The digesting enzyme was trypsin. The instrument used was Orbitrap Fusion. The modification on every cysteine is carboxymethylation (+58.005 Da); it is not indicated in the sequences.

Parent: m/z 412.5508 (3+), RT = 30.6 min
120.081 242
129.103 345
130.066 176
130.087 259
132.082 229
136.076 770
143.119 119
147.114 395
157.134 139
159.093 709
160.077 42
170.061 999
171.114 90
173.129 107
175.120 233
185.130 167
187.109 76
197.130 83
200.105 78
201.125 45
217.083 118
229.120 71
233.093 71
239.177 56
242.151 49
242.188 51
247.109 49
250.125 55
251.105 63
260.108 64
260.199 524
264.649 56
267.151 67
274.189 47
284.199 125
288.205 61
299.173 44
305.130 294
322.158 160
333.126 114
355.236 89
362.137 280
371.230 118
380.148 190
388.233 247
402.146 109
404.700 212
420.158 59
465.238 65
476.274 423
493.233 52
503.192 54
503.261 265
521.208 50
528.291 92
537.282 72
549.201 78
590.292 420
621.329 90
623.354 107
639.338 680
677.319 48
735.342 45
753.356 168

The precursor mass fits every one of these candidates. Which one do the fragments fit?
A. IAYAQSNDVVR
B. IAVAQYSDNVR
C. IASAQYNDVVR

Pick B, IAVAQYSDNVR. Matches (b and y ions) = 3 for A, 9 for B and 3 for C.

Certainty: 99%
Fragment annotation:
136.076,immonium Y
157.134,a2
175.120,y1
185.130,b2
242.151,AVA internal
274.189,y2
284.199,b3
299.173,VAQ internal
355.236,b4
388.233,y3
503.261,y4
590.292,y5
735.342,y6-H2O
753.356,y6